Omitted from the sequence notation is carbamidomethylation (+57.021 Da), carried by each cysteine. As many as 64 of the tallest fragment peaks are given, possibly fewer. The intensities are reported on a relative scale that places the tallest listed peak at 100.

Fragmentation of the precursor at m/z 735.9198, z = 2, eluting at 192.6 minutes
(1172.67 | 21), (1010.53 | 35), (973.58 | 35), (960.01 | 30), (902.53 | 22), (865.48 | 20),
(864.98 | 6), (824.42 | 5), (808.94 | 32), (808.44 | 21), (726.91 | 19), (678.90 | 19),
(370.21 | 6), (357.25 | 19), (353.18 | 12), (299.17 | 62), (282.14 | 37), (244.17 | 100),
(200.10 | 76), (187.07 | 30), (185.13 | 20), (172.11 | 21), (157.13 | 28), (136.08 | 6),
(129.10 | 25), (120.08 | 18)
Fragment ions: {"y2 +PK": 244.17, "y3 +L": 357.25, "y8": 902.53, "y9 +A": 973.58, "y11 +AQ": 1172.67, "b2 +QA": 200.10, "b3 +V": 299.17, "b4 +A": 370.21, "y1-H2O": 129.10, "b3-NH3": 282.14, "b4-NH3": 353.18, "a2": 172.11, "parent-H2O 2+": 726.91, "Imm-F": 120.08}
Interpretation: QAVAQAAVDFILPK - 0.99
Elemental formula: C68H111N17O19 | Precursor mass error: +0.6 ppm | Intensity explained: 65% | Backbone bonds with an ion: 7 of 13 | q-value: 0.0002 | Protein match: Ribose-5-phosphate isomerase A (rpiA, Q88CN0) | Species: Pseudomonas putida

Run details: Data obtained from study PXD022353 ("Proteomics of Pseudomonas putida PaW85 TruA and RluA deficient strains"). Organism(s): Pseudomonas putida KT2440. Sample conditions: strain: PaW85 (KT2440 isogenic); material: whole cells; genotype: wild type; medium: M9 glucose + casamino acids; time: mid-log phase. Enzymatic digestion was performed using trypsin. The experiment used LTQ Orbitrap XL as its mass spectrometer.